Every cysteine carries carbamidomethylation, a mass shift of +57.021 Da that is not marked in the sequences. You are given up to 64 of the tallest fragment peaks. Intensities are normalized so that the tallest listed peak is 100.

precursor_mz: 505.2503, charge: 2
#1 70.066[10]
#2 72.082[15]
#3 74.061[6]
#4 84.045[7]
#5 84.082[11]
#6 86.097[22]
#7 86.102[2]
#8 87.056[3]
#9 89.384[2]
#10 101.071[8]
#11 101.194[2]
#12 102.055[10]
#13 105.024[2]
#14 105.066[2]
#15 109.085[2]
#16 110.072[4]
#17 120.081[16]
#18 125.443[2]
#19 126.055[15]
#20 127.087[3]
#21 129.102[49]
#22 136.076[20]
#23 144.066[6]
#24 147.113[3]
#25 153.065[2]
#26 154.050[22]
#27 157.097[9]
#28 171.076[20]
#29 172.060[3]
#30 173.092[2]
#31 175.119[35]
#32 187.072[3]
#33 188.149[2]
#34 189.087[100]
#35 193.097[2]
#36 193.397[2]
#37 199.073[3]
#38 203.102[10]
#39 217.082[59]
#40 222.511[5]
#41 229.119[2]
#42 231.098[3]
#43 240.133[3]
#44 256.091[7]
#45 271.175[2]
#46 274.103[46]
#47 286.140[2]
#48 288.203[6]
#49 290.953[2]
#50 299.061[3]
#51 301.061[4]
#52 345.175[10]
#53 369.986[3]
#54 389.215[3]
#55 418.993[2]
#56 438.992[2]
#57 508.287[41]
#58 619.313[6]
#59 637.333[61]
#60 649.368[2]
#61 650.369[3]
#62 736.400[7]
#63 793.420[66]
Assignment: SEGVEGYLR - 0.99
Chemical formula: C43H68N12O16 | Matched intensity: 73% | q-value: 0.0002 | Precursor neutral mass: 1008.486 Da | Order not fixed by the main ion series: S1-E2, G6-Y7
Peak assignments: y(1) (175.119), y(2) (288.203), y(4) (508.287), y(5) (637.333), y(6) (736.400), y(7) (793.420), b(2) (217.082), b(3) (274.103), y(2)-NH3 (271.175), b(2)-H2O (199.073), b(3)-H2O (256.091), a(2) (189.087), internal GV-CO (129.102), internal GV (157.097), internal EG (187.072), internal VE (229.119), internal EGV (286.140), imm V (72.082), imm E-H2O (84.045), imm L/I (86.097), imm E (102.055), imm Y (136.076)

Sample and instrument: Organism(s): Verticillium dahliae JR2. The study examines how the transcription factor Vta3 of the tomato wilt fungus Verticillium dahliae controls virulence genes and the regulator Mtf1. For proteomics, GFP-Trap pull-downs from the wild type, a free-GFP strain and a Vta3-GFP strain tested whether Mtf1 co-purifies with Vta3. Experimental condition: strain: JR2; material: mycelium; medium: potato dextrose medium; time: 5 days growth; extract: GFP-Trap pull-down eluate. Peptides were generated by digestion with trypsin. The instrument was Q Exactive HF. Fragments with a clear isotope pattern were recalculated as singly charged ions.